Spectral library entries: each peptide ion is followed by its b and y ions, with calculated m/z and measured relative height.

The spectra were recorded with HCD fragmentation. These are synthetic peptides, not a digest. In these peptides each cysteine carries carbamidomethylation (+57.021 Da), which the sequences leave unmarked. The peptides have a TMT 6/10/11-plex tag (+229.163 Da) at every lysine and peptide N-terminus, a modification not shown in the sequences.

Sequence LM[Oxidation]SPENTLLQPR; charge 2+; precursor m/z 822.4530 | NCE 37
175.119 130 y1
272.172 410 y2
343.254 699 b1
400.230 100 y3
490.290 150 b2
513.314 410 y4
534.296 30 y9²⁺
577.322 110 b3
626.398 150 y5
651.330 20 y11²⁺
674.374 10 b4
727.446 90 y6
803.417 80 b5
841.489 290 y7
917.460 60 b6
970.532 60 y8
1018.508 130 b7
1067.584 999 y9
1131.592 90 b8
1154.616 410 y10
1244.676 50 b9
1301.652 40 y11
1372.734 20 b10

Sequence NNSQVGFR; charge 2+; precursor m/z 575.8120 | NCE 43
175.119 999 y1
344.213 210 b1
379.209 140 y3
458.256 230 b2
478.277 120 y4
545.288 320 b3
673.347 789 b4
693.368 140 y6
772.415 110 b5
807.411 170 y7
829.437 250 b6

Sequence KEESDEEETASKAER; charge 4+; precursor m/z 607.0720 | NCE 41
175.119 705 y1
294.218 88 b1²⁺
304.162 59 y2
358.739 206 b2²⁺
366.732 29 y4²⁺
375.199 88 y3
410.248 88 y5²⁺
423.260 264 b3²⁺
445.766 88 y6²⁺
466.776 88 b4²⁺
496.290 353 y7²⁺
524.290 999 b5²⁺
560.812 206 y8²⁺
588.811 588 b6²⁺
625.333 176 y9²⁺
653.332 676 b7²⁺
684.363 147 b12³⁺
689.854 323 y10²⁺
708.042 88 b13³⁺
717.854 470 b8²⁺
747.368 88 y11²⁺
751.056 441 b14³⁺
768.378 147 b9²⁺
790.884 147 y12²⁺
803.896 59 b10²⁺
819.489 59 y5
847.412 59 b11²⁺
855.405 88 y13²⁺
919.926 88 y14²⁺
991.573 59 y7
1120.616 29 y8

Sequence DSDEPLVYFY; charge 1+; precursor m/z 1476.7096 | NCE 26
345.197 30 b1
432.229 20 b2
547.256 230 b3
676.299 370 b4
773.352 60 b5
801.418 70 y6
886.436 420 b6
930.461 10 y7
985.504 999 b7
1148.567 599 b8
1295.636 350 b9

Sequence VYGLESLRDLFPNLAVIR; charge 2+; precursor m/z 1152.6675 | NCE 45
175.119 999 y1
288.203 160 y2
329.239 979 b1
458.309 60 y4
492.302 340 b2
549.323 490 b3
571.393 80 y5
631.851 80 b9²⁺
662.407 420 b4
782.488 250 y7
791.450 490 b5
867.475 310 b13²⁺
878.482 330 b6
991.566 140 b7
1042.641 320 y9
1157.668 90 y10
1262.694 140 b9

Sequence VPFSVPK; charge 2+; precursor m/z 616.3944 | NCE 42
329.239 460 b1
376.276 80 y1
426.291 10 b2
473.328 999 y2
572.397 50 y3
573.360 20 b3
659.429 70 y4
660.392 80 b4
759.460 40 b5
806.497 30 y5
903.550 170 y6

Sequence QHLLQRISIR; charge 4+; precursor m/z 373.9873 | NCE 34
175.119 180 y1
248.147 140 b2²⁺
288.203 20 y2
304.690 50 b3²⁺
322.714 20 y5²⁺
335.877 10 b6³⁺
358.229 470 b1
361.232 20 b4²⁺
375.235 120 y3
379.240 50 y9³⁺
386.743 220 y6²⁺
402.582 10 b8³⁺
425.261 20 b5²⁺
443.285 999 y7²⁺
488.319 90 y4
495.288 410 b2
499.827 539 y8²⁺
568.357 50 y9²⁺
608.372 20 b3